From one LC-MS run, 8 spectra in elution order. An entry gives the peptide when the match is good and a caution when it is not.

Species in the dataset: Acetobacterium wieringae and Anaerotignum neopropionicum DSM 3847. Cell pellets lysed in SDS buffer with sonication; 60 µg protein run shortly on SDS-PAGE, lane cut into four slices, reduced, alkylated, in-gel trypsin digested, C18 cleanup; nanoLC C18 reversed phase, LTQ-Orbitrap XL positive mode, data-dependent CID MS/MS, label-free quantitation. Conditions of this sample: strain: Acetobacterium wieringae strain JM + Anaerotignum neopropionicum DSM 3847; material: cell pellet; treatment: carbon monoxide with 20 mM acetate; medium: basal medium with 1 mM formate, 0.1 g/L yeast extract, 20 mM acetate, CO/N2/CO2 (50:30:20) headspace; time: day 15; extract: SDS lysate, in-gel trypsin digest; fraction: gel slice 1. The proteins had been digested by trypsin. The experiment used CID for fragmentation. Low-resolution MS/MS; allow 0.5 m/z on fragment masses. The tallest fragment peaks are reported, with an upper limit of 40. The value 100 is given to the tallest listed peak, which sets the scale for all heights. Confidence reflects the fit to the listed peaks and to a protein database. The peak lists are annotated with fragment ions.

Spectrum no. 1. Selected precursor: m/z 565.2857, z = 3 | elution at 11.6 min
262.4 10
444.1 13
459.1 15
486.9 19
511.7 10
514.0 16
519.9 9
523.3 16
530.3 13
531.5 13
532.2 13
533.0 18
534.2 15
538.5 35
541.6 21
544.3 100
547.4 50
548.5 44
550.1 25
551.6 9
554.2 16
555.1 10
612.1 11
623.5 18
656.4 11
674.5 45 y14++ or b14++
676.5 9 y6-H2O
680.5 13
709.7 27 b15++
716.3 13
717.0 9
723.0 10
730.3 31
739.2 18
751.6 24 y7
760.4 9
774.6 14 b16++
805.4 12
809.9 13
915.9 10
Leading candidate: M[+15.9949]AQGAKPGEGGHLPAEK, probability 0.90
Organism: Anaerotignum neopropionicum
Residues the ladder does not order: M1-G10, G11-A15

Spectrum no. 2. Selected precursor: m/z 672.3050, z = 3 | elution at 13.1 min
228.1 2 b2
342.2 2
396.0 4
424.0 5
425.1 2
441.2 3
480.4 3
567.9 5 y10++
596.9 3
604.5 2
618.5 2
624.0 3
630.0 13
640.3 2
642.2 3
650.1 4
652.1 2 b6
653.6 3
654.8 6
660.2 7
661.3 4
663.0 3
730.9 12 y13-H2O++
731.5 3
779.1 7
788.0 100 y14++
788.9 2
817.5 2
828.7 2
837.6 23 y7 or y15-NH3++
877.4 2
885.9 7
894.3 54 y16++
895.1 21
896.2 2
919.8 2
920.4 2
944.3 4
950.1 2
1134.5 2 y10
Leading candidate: INPDPDNDSPISEAIM[+15.9949]DR, probability 0.85 / other, probability 0.15
Residues the ladder does not order: I1-N2, P3-D4, P5-D6, N7-D8, S9-R18

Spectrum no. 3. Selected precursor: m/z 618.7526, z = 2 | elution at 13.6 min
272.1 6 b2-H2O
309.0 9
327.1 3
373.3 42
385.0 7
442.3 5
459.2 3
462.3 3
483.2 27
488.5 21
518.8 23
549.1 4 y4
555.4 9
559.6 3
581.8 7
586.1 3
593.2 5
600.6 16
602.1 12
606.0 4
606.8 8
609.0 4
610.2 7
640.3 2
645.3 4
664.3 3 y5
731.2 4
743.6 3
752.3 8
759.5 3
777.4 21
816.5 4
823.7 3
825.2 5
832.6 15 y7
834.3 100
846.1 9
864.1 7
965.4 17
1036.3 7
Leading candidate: C[+57.0215]EDAPDTLC[+57.0215]R, probability 0.65 / other, probability 0.35

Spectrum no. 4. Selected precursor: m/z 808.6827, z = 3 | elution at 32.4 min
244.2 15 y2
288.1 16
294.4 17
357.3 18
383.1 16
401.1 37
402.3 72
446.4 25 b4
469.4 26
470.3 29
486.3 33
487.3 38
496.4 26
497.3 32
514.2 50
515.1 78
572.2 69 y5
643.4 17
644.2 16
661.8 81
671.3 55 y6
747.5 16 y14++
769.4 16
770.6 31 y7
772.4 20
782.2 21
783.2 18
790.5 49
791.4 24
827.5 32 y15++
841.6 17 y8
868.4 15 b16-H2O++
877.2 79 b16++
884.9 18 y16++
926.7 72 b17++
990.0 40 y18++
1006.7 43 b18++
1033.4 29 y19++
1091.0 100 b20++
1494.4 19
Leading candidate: MQVSPLDC[+57.0215]MGC[+57.0215]GSC[+57.0215]AVVC[+57.0215]PAPK, probability 0.90
Organism: Anaerotignum neopropionicum
Residues the ladder does not order: M1-V3, P5-L6, M9-C14, P19-A20, P21-K22

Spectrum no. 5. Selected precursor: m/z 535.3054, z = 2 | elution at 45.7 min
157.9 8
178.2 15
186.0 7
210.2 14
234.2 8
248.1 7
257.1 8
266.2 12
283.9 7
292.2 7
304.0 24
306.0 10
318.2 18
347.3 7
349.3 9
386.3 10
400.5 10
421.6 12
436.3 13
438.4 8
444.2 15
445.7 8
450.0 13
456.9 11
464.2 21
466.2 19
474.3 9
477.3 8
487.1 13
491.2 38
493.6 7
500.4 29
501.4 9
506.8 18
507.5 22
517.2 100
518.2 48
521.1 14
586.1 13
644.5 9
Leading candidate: unknown

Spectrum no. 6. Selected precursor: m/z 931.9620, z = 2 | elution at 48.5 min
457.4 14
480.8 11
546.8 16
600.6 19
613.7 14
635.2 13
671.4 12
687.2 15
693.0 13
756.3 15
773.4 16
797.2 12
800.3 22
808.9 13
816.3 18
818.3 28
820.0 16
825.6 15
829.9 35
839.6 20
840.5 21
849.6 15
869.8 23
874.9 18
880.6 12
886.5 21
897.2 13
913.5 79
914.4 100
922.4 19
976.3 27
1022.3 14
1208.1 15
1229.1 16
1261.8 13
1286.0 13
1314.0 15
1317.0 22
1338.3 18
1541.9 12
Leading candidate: no reliable match

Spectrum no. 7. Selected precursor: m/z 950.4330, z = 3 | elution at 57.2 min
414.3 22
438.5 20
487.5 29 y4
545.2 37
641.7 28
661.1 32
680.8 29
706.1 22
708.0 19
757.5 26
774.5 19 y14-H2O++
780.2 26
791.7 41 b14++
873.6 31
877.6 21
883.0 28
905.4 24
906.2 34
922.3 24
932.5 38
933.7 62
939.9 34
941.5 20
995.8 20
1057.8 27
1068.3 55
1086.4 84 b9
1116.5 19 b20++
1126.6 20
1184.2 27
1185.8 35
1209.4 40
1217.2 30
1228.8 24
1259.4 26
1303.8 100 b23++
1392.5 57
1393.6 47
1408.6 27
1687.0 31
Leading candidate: YSIADYELMPTIAISDADMMMDQPK, probability 0.60 / other, probability 0.40

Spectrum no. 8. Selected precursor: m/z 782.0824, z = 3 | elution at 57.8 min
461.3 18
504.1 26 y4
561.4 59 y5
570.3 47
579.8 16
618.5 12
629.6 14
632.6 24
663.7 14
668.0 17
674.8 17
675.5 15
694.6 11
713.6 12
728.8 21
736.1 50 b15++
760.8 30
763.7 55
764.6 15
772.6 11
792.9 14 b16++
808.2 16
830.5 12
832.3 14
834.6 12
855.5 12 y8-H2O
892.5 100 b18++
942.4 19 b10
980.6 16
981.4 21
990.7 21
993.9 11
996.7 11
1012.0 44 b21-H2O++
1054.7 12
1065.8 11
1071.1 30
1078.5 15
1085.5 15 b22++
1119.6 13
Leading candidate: M[+15.9949]AQAGAGLLLETLDALQAGTVER, probability 0.90
Organism: Anaerotignum neopropionicum
Residues the ladder does not order: M1-L10, E11-A15, Q17-A18, T20-E22